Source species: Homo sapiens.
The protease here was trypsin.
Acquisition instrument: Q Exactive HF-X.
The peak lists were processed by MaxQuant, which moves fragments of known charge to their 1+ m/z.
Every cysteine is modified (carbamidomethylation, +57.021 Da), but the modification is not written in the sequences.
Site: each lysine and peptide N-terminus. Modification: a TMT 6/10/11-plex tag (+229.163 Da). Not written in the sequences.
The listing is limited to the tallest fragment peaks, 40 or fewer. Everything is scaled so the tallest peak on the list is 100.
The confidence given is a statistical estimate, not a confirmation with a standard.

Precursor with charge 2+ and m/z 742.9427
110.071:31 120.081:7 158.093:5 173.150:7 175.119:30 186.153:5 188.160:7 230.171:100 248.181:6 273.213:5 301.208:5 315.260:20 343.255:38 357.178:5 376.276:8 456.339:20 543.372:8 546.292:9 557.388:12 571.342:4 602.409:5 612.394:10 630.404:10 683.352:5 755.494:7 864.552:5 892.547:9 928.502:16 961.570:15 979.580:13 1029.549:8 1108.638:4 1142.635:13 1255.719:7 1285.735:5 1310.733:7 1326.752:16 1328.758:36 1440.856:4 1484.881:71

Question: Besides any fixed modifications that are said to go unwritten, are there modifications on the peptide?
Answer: No modification to report.

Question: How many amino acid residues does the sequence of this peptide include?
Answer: The peptide is 11 residues long.

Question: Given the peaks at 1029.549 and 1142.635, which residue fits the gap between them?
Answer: A gap of 113.086 fits leucine or isoleucine (L/I), residue mass 113.084.

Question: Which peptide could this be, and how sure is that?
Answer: LLTPTHSFLAR
ID confidence: 0.99

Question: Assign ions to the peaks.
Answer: 110.071 (imm. H), 120.081 (imm. F), 158.093 (y1-NH3), 175.119 (y1), 230.171 (cleaved tag), 315.260 (a1), 343.255 (b1), 456.339 (b2), 557.388 (b3), 683.352 (internal PTHSFL), 755.494 (b5), 864.552 (a6), 892.547 (b6), 928.502 (y8), 961.570 (b7-H2O), 979.580 (b7), 1029.549 (y9), 1108.638 (b8-H2O), 1142.635 (y10), 1484.881 (prec)

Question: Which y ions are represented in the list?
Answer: y1, y8, y9 and y10.

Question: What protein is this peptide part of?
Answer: Ensconsin (MAP7, Q14244), residues 229 to 239.

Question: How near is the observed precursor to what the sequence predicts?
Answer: m/z (calc) = 742.9430; error = -0.4 ppm.

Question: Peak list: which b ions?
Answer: b1, b2, b3, b5, b6 and b7.